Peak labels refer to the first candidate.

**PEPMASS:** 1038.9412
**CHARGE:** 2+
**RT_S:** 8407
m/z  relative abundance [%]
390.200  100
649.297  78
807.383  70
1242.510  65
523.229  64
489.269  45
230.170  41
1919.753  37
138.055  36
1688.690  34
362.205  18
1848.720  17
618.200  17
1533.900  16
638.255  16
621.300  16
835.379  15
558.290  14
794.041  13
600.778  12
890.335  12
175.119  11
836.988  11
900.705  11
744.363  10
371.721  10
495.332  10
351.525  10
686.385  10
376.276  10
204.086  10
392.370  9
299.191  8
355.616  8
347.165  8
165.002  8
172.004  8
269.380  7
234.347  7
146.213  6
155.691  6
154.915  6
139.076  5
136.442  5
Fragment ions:
ion	m/z
y1 +R	175.119
y4 +C[Carbamidomethyl]ST	523.229
y5 +D	638.255
y11	1242.510
b1 +[TMT6plex]-C[Carbamidomethyl]	390.200
b2 +V	489.269
b3 +C[Carbamidomethyl]	649.297
b4 +W	835.379
a1	362.205
a3	621.300
a4	807.383
tag ion	230.170
Proposed peptide: [TMT6plex]-C[Carbamidomethyl]VC[Carbamidomethyl]WPGYTGEDC[Carbamidomethyl]STR
Confidence in the match: 0.99
Modified residues: a TMT 6/10/11-plex tag on the N-terminus, carbamidomethylation on C1, carbamidomethylation on C3 and carbamidomethylation on C12 | Molecular formula: C83[13C]4H130N23[15N]O29S3 | Calculated mass: 2075.8702 Da | Precursor error: -1.1 ppm | Backbone bonds with an ion: 7 of 14 | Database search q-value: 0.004 | Species: Homo sapiens | Measured neutral mass: 2075.868 Da | Order not shown by the fragments: P5-E10, C12-T14

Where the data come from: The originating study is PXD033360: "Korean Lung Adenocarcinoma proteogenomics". Origin (species): Homo sapiens. Experimental condition: material: lung tissue; clinical group: never-smoker lung adenocarcinoma without EGFR or ALK alteration; extract: tryptic peptides, high-pH reversed-phase fraction, global proteome; fraction: 16. Proteolytic enzyme: trypsin. The spectra come from Q Exactive, and fragmentation was by HCD.